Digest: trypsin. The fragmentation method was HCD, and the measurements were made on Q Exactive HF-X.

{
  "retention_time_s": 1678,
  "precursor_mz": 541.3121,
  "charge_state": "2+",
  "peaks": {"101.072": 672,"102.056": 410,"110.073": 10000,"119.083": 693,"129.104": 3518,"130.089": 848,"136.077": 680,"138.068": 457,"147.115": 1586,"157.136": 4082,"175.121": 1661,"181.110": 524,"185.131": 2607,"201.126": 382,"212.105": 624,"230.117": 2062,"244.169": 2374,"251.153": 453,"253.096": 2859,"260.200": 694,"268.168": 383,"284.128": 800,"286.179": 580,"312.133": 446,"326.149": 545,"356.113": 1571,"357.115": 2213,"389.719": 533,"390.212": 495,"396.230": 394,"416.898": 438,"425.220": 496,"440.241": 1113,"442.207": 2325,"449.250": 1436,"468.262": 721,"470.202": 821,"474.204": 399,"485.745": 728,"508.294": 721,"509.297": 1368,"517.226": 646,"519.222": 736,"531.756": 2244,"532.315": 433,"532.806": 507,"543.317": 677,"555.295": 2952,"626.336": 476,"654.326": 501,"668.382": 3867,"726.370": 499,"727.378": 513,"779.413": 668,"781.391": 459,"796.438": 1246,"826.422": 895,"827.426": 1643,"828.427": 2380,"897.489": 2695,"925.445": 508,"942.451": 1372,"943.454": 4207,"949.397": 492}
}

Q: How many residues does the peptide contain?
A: Length: 10 residues.

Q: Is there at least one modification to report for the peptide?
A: No, none to report.

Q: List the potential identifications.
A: ALTQLSSHPK
P(correct): 99%

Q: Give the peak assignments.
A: imm(Q) 101.072, imm(H) 110.073, y1-H2O 129.104, y1-NH3 130.089, y1 147.115, a2 157.136, b2 185.131, internal LS 201.126, internal TQ-H2O 212.105, internal TQ 230.117, y2 244.169, b3-H2O 268.168, b3 286.179, internal SSH 312.133, y7-H2O++ 389.719, y7-NH3++ 390.212, b4-H2O 396.230, internal LSSH 425.220, y8-H2O++ 440.241, y8++ 449.250, y4 468.262, y5 555.295, y6 668.382, y7-NH3 779.413, y7 796.438, y8 897.489

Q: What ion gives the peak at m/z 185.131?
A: m/z 185.131 represents b2, namely the first 2 residues (AL), charge 1+.

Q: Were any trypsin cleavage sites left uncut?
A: No site was missed.

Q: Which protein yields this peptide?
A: Probable DNA-directed RNA polymerase subunit delta (rpoE, A0AB35G128, Leuconostoc gelidum), residues 2 to 11; it is shared, with other genes numbering 1.